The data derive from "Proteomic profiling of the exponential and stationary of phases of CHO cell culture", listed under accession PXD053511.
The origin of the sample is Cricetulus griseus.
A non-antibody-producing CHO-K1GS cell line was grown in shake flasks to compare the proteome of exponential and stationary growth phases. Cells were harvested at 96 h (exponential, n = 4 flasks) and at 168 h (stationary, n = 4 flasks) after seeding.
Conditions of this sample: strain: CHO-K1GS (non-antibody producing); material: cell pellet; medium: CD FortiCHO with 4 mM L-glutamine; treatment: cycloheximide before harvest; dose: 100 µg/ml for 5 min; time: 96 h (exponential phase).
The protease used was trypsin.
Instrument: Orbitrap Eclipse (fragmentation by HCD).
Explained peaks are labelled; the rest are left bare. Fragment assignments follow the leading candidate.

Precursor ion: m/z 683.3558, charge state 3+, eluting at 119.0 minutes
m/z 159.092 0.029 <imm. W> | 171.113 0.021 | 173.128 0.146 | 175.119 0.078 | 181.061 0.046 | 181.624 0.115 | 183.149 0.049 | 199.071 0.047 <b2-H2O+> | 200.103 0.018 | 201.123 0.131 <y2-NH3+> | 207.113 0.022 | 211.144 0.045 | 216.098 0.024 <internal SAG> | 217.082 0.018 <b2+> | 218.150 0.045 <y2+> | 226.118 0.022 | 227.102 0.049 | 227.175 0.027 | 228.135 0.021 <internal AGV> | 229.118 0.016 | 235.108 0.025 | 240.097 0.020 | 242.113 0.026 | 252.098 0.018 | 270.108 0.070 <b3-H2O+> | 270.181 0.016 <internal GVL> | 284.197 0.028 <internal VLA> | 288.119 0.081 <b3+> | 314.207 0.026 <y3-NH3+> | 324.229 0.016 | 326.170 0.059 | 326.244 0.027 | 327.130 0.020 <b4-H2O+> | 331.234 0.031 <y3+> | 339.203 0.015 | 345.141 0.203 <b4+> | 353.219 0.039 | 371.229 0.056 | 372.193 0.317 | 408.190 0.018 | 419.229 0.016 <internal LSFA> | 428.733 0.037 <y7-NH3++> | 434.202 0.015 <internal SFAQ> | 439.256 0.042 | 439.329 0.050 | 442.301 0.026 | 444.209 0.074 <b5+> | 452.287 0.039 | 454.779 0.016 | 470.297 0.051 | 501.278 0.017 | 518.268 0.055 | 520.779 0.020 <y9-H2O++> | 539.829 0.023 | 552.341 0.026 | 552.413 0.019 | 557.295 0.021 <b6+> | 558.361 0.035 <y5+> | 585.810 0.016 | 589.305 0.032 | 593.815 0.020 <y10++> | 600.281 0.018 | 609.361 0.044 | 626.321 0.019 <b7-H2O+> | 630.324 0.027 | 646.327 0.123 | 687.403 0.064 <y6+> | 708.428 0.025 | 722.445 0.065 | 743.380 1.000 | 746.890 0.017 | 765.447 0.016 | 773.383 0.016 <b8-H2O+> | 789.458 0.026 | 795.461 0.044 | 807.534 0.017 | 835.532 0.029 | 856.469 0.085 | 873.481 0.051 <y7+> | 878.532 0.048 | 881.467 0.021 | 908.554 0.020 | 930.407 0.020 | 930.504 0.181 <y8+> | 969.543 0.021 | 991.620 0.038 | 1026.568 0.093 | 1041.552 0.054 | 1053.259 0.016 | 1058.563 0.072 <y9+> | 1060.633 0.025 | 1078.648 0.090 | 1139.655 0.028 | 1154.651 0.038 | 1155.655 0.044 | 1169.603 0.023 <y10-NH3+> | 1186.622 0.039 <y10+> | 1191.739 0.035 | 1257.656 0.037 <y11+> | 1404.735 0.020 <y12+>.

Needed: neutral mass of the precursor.
Multiplying (m/z − 1.00728) by 3 gives a neutral mass of 2047.046 Da.

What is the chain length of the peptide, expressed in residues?
Peptide length = 19 residues.

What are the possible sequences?
1. (ac)-SSAGVLSFAQQGWEQVLAK (prob. 0.99)

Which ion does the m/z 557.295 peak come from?
Identity of m/z 557.295: b6+ - the first 6 residues (SSAGVL), charge 1+.

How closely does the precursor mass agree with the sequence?
A theoretical m/z of 683.3531 puts the error at +4.0 ppm.

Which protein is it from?
Sec1 family domain containing 2 (Scfd2, A0A8C2M026), residues 2 to 20; number of other genes with the same peptide: 1.

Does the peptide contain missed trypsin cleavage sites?
Missed sites: 0.